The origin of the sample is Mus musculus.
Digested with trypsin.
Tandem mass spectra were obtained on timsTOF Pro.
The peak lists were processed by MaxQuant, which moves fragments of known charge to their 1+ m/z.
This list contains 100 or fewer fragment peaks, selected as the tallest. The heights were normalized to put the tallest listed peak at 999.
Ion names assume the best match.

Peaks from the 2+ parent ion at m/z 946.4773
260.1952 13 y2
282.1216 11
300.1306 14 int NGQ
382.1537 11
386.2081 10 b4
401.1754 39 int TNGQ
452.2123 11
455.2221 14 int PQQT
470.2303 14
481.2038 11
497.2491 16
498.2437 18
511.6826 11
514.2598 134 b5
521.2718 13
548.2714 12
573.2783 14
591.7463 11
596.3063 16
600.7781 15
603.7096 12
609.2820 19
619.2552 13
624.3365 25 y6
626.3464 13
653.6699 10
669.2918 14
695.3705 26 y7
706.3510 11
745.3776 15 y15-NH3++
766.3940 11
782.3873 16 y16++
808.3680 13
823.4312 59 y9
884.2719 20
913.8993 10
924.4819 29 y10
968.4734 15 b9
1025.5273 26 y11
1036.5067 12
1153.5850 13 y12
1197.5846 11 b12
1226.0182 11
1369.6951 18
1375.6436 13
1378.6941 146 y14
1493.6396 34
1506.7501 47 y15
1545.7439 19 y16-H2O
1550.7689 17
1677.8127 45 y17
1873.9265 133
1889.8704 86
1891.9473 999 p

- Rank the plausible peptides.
  ITNGQPQQTTGAASGGYIK (confident, 99%)

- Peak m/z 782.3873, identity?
  m/z 782.3873 is due to y16++, that is, the last 16 residues (GQPQQTTGAASGGYIK), charge 2+.